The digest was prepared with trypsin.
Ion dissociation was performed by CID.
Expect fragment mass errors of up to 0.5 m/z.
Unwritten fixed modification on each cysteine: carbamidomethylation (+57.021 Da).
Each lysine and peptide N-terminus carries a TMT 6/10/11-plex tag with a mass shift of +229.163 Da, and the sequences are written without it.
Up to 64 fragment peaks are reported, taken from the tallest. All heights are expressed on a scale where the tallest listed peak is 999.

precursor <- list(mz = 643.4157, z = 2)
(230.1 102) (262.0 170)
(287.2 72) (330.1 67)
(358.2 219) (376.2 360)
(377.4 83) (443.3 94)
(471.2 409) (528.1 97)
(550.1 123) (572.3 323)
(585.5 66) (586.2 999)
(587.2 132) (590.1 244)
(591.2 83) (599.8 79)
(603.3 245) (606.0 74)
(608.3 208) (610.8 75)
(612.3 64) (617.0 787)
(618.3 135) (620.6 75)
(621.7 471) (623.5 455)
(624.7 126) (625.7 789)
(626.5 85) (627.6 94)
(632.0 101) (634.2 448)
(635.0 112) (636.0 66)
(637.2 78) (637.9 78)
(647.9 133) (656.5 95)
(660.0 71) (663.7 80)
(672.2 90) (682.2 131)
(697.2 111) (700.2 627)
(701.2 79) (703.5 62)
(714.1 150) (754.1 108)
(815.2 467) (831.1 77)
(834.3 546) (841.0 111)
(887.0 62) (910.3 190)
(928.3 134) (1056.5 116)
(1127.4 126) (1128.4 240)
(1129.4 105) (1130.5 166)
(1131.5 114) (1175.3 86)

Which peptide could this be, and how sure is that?
1. GAITQPLK, 99%

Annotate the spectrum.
{"b1": 287.2, "a2": 330.1, "y1": 376.2, "a3": 443.3, "b3": 471.2, "b4": 572.3, "y3": 586.2, "y3 isotope": 587.2, "prec-H2O^2": 634.2, "b5-H2O": 682.2, "y4-NH3": 697.2, "b5": 700.2, "b5 isotope": 701.2, "y4": 714.1, "y5": 815.2, "b7": 910.3, "y6": 928.3}

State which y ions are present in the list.
y1, y3, y4, y5 and y6.